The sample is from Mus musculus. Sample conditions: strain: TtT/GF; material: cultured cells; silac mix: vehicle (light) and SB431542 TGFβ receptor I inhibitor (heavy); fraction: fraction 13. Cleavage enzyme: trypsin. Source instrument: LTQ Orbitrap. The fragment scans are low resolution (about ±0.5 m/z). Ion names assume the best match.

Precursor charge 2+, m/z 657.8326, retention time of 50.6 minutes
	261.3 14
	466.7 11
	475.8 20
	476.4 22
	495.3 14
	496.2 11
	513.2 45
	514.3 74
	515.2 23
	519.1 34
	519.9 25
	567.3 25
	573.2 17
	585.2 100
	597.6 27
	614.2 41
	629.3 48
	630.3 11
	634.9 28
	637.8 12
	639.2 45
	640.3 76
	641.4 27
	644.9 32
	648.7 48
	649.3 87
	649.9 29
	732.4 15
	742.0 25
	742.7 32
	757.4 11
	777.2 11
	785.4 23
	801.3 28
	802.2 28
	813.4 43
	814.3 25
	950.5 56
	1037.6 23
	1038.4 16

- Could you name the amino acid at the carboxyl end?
  R = arginine.

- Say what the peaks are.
  y8 2+ (475.8); y4 (514.3); y4 M+1 (515.2); b5 (573.2); y5 (629.3); y5 M+1 (630.3); precursor-H2O 2+ (649.3); b7 (801.3); y7 (813.4); y7 M+1 (814.3); y8 (950.5); y9 (1037.6); y9 M+1 (1038.4)

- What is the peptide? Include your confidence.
  NYSHALDGLYR[Label:13C(6)], high

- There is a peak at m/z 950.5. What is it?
  Peak at m/z 950.5, assigned y8: the last 8 residues (HALDGLYR), charge 1+.

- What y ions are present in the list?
  y4, y5, y7, y8 and y9.

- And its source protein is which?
  Mitochondrial dicarboxylate carrier (Slc25a10, Q9QZD8), residues 139 to 149.

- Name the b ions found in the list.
  b5 and b7.